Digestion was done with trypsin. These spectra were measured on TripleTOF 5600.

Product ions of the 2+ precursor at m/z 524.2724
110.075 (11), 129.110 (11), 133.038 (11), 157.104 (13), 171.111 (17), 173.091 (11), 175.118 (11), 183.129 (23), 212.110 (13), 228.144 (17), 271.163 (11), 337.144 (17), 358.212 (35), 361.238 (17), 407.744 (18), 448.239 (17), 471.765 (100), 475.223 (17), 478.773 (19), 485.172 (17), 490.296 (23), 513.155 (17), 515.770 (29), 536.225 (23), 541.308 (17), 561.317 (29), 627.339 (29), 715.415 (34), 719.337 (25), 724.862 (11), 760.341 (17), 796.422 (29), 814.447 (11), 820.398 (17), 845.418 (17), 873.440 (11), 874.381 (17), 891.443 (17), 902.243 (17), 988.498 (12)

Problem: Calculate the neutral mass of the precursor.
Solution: First m/z − 1.00728, then × 2: 1046.530 Da.

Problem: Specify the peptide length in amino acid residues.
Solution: A total of 9 residues.

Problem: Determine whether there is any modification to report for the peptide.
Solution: Yes. Mods: carbamidomethylation on C7.

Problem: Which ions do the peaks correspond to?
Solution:
175.12,y1
448.24,y3
719.34,y6
820.40,y7
891.44,y8
228.14,b2
760.34,b7
873.44,b8

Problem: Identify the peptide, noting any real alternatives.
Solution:
* RATAAEC(cam)LR (high)

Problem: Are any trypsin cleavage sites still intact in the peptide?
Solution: 1, C-terminal to R1.

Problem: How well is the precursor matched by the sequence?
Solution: Using the theoretical m/z of 524.2718, one obtains an error of +1.1 ppm.

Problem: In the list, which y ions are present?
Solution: y1, y3, y6, y7 and y8.

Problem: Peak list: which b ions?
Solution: b2, b7 and b8.